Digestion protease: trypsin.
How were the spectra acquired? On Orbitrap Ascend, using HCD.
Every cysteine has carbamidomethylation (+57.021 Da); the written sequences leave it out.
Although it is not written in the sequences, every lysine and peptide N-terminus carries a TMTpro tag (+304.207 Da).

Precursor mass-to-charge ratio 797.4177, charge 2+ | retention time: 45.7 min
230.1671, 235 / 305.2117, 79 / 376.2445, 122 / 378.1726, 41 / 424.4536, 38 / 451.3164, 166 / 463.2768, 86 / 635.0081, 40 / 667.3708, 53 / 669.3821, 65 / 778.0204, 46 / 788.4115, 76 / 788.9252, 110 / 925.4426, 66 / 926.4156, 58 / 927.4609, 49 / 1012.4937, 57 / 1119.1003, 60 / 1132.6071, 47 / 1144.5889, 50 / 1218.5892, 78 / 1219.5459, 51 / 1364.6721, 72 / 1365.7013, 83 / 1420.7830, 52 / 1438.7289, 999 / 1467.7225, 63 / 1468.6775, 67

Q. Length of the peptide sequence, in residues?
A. A total of 9 residues.

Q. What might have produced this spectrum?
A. ASGFEESMK, secure

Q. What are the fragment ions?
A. {"y1 +K": 451.3164, "y3 +SM": 669.3821, "y5 +EE": 927.4609, "y8 +SGF": 1218.5892, "b1 +A": 376.2445, "b2 +S": 463.2768, "b4 +GF": 667.3708, "b6 +EE": 925.4426, "b7 +S": 1012.4937, "p-H2O^2": 788.4115, "cleaved tag": 305.2117}